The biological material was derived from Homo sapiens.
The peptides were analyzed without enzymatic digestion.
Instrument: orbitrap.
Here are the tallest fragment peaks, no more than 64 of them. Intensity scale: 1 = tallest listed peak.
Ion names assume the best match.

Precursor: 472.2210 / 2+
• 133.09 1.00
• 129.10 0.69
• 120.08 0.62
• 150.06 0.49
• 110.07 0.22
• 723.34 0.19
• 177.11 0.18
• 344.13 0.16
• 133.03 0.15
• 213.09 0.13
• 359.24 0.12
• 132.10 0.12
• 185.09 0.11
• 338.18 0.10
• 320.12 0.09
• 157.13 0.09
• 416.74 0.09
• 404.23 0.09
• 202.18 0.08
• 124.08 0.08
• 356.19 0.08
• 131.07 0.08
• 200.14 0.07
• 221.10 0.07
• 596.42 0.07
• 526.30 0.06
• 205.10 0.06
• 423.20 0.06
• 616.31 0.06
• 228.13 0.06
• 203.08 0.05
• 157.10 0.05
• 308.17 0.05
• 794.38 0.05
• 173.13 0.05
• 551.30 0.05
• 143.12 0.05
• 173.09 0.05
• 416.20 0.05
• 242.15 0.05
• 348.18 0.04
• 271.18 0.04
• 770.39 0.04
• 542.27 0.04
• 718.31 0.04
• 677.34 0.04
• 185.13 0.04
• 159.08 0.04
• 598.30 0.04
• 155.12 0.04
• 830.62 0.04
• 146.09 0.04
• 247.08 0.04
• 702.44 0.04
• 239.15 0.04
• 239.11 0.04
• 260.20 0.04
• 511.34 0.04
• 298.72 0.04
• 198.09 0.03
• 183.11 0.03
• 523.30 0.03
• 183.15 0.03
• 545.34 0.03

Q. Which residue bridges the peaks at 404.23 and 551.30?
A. The step is 147.07; phenylalanine (F) has residue mass 147.07 and matches it.

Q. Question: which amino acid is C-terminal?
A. M, methionine.

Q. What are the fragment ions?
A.
120.08  Imm-F
150.06  y1
183.11  b2-NH3
200.14  b2
221.10  y2
239.15  b3-H2O
320.12  internal FGD
404.23  b4
423.20  internal AGFF
523.30  a5
551.30  b5
723.34  b7
794.38  b8

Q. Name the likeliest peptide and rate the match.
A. KAGFFGDAM 99%

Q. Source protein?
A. Basement membrane-specific heparan sulfate proteoglycan core protein (HSPG2, P98160), residues 796 to 804.

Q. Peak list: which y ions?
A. y1 and y2.

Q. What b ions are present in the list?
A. b2, b4, b5, b7 and b8.